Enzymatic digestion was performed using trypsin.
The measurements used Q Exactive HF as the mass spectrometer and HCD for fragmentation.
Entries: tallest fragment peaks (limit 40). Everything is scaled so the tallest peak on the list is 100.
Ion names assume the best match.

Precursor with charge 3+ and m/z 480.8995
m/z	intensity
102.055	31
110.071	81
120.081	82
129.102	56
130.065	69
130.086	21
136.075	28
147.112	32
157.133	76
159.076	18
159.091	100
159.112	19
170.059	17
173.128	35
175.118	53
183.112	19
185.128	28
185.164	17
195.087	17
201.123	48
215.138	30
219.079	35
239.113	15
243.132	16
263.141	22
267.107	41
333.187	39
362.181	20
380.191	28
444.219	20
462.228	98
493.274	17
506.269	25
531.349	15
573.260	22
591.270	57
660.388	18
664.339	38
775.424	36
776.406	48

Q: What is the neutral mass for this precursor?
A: It comes to 1439.677 Da, via (m/z − 1.00728) × 3.

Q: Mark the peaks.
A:
mz,ion
175.118,y1
333.187,y3
462.228,y4
591.270,y5
267.107,b2
380.191,b3
493.274,b4
664.339,b6
444.219,y4-H2O
573.260,y5-H2O
362.181,b3-H2O
239.113,a2
159.076,int SA
215.138,int EL-CO
243.132,int EL
102.055,immonium E
110.071,immonium H
159.091,immonium W

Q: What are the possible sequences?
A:
  HELLGNWEESAR | 0.99

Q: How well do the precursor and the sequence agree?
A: That is an error of -1.9 ppm, since the calculated m/z is 480.9004.

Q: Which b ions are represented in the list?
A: b2, b3, b4 and b6.

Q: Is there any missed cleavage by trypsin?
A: Count: 0.